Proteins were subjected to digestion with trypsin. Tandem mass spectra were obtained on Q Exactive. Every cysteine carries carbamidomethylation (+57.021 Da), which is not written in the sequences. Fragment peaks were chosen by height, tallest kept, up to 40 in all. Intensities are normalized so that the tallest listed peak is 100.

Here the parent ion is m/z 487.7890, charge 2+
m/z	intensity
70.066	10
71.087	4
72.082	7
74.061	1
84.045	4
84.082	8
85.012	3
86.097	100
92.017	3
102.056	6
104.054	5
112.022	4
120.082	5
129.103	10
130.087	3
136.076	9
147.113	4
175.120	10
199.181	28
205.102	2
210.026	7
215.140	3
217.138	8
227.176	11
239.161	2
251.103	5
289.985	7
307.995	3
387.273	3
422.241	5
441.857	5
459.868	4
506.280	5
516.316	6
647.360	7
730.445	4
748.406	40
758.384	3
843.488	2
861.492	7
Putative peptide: ILTMELVR, 99%
Modified residues: none
Chemical formula: C43H79N11O12S
Intensity explained: 67%
Bond coverage: 6 of 7
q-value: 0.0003
Precursor neutral mass: 973.563 Da
Residues whose order the peaks leave open: L6-V7
Assignments: y1 +R at 175.120, y3 +LV at 387.273, y4 +E at 516.316, y5 +M at 647.360, y6 +T at 748.406, y7 +L at 861.492, b2 +IL at 227.176, y7-H2O^2 at 422.241, a2 at 199.181, internal LT at 215.140, Imm-V at 72.082, Imm-T at 74.061, Imm-E-H2O at 84.045, Imm-L/I at 86.097, Imm-E at 102.056, Imm-M at 104.054